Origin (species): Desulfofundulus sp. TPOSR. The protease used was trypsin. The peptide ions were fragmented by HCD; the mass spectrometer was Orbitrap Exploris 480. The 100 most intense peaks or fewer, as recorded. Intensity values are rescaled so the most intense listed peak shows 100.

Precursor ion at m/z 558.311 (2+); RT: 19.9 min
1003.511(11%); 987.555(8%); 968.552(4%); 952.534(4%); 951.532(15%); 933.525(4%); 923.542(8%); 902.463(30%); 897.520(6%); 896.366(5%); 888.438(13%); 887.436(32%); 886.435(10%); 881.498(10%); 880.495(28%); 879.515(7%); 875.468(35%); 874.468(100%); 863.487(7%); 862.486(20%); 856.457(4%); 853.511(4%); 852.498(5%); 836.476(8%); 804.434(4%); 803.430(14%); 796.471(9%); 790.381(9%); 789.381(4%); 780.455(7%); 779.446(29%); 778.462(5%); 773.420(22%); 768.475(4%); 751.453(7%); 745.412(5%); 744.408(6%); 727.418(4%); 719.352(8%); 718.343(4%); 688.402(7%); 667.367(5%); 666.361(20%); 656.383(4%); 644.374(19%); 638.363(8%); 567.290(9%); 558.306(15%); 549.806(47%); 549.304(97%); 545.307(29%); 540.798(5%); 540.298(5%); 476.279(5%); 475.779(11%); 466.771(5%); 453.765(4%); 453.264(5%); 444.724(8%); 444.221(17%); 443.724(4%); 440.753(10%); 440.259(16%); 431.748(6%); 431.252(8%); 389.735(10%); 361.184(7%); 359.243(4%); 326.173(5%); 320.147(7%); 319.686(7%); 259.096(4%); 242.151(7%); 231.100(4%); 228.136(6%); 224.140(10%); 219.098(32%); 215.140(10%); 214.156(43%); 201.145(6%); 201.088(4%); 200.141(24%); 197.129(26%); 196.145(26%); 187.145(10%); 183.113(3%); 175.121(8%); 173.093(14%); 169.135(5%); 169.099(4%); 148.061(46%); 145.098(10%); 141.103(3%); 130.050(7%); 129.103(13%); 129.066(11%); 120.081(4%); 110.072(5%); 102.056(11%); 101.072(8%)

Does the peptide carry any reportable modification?
Nope.

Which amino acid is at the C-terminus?
Glutamate, symbol E.

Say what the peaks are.
y1 148.061; y2 219.098; y3 320.147; y6 688.402; y7 803.430; y8 874.468; y9 987.555; b2 242.151; b7 796.471; b8 897.520; b9 968.552; y1-H2O 130.050; y2-H2O 201.088; y8-H2O 856.457; b2-H2O 224.140; b5-NH3 567.290; b6-NH3 666.361; b7-H2O 778.462; b7-NH3 779.446; b7-H2O²⁺ 389.735; b8-H2O 879.515; b8-NH3 880.495; b8-H2O²⁺ 440.259; b8-NH3²⁺ 440.753; b9-NH3 951.532; b9-H2O²⁺ 475.779; a1 101.072; a2 214.156; a7 768.475; precursor-H2O²⁺ 549.304; precursor²⁺ 558.306; TA-CO internal 145.098; TA internal 173.093; LT-CO internal 187.145; LT-H2O internal 197.129; LT internal 215.140; E immonium 102.056; b9-H2O²⁺ M+1 476.279; precursor-H2O²⁺ M+1 549.806; b6-NH3 M+1 667.367; b7-NH3 M+1 780.455; y7 M+1 804.434; y8 M+1 875.468; b8-NH3 M+1 881.498; b9-NH3 M+1 952.534

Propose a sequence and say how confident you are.
QIADRVLTAE
Match probability: 99%

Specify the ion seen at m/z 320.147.
Assignment for m/z 320.147: y3, i.e. the last 3 residues (TAE), charge 1+.

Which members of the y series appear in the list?
y1, y2, y3, y6, y7, y8 and y9.

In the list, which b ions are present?
b2, b7, b8 and b9.

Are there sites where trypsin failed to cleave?
Total missed: 1 (after R5).